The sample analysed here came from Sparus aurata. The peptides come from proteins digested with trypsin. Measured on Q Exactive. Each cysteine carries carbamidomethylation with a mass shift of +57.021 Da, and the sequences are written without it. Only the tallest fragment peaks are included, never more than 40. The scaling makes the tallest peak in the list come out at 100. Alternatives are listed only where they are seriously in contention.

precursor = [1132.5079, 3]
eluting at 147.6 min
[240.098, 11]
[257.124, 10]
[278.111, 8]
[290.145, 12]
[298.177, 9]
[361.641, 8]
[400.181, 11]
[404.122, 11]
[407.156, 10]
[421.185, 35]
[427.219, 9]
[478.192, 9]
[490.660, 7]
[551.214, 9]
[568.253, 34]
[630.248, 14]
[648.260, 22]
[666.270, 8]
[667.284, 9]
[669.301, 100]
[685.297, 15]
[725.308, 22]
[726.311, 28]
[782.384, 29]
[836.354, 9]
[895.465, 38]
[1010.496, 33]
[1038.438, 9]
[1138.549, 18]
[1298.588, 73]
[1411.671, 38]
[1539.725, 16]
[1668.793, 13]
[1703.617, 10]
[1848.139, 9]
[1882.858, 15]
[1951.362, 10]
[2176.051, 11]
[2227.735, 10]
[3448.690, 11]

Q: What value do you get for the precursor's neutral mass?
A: Taking the proton mass 1.00728 off the m/z and then multiplying by 3 gives 3394.502 Da.

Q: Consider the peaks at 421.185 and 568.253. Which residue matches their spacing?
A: Between the peaks lies a gap of 147.068, matching phenylalanine (F), for which the residue mass is 147.068.

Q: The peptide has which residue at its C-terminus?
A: That is arginine (R).

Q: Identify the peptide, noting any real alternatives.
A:
* GYGESTAPTDIEEYSQQQLCQDLITFMDR (confidence 0.99)

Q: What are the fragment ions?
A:
y2	290.145
y3	421.185
y4	568.253
y5	669.301
y6	782.384
y7	895.465
y8	1010.496
y9	1138.549
y10	1298.588
y11	1411.671
y12	1539.725
y15	1882.858
b3	278.111
b4	407.156
b7	666.270
b7-H2O	648.260
internal QQ	257.124
internal CQD	404.122
internal PTDI	427.219
internal PTDIEE	685.297

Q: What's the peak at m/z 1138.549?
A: The annotation at m/z 1138.549 is y9, which stands for the last 9 residues (QDLITFMDR), charge 1+.

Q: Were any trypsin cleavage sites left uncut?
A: It has none.

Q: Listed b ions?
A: b3, b4 and b7.